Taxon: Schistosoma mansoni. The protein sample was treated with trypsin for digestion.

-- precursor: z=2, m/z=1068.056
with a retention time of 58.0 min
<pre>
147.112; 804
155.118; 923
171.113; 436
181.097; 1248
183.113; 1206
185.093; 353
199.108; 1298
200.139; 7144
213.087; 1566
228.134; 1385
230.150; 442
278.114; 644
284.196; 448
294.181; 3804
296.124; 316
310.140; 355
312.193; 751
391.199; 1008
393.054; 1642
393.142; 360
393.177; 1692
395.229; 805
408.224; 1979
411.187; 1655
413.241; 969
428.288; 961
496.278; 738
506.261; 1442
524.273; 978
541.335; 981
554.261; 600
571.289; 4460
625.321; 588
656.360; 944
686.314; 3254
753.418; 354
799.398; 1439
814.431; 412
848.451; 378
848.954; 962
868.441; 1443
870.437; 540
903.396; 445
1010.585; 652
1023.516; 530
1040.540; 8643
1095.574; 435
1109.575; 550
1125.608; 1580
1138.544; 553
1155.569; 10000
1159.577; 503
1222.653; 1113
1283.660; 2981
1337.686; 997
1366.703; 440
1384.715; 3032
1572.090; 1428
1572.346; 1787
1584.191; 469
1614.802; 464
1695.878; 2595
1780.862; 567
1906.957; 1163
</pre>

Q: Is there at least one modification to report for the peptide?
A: Yes, report deamidation on N10.

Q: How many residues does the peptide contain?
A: 19 residues.

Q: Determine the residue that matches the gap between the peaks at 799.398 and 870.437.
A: Subtraction gives 71.039, which matches the residue mass of alanine (A) (71.037).

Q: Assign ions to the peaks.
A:
147.112 y1
294.181 y2
408.224 y3
571.289 y4
686.314 y5
799.398 y6
870.437 y7
1040.540 y9
1155.569 y10
1283.660 y11
1384.715 y12
848.451 y15^2
228.134 b2
1095.574 b10
391.199 y3-17
554.261 y4-17
1023.516 y9-17
1138.544 y10-17
1366.703 y12-18
200.139 a2
171.113 int(GL)
181.097 int(PT-18)
185.093 int(PD-28)
199.108 int(PT)
213.087 int(PD)
230.150 int(TK)
278.114 int(YN)
310.140 int(PDP)
312.193 int(PTI)
393.142 int(DYN)
411.187 int(PDPT)
413.241 int(PTIT)
524.273 int(PDPTI)
541.335 int(PTITK)
625.321 int(PDPTIT)
656.360 int(PTITKN(+0.98))

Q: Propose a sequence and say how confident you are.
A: NIPDPTITKN(+0.98)GLAIDYNFK 0.99

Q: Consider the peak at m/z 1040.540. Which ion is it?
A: The identity of the m/z 1040.540 peak is y9: the last 9 residues (GLAIDYNFK), charge 1+.